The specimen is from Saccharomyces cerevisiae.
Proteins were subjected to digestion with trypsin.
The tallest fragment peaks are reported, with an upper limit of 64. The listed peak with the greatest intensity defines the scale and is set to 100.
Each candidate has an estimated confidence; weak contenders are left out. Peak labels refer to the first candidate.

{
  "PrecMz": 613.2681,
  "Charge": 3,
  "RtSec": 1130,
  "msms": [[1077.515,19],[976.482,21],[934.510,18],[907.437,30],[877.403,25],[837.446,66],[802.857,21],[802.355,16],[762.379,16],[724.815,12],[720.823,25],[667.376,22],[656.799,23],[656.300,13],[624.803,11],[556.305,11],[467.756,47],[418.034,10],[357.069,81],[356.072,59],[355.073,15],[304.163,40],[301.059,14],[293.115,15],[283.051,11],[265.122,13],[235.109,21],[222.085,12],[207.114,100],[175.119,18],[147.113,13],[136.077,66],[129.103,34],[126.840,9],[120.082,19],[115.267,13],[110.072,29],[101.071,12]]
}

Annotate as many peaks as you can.
175.119 y1 +R | 304.163 y2 +E | 762.379 y6 | 877.403 y7 +D | 976.482 y8 +V | 1077.515 y9 +T | 656.300 y11++ +SM(ox) | 720.823 y12++ +E | 802.355 y13++ +Y | 235.109 b2 +SF | 207.114 a2 | 101.071 imm. Q | 120.082 imm. F | 136.077 imm. Y | 802.857 y13++ 13C

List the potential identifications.
SFYESM(ox)TVDQSKDER
Chance of being right: 99%

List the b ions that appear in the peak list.
b2.

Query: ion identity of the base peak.
m/z 207.114 represents a2, namely the first 2 residues (SF), charge 1+, minus CO.

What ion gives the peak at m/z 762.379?
The identity of the m/z 762.379 peak is y6: the last 6 residues (QSKDER), charge 1+.

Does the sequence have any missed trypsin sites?
Uncut after K12; total 1.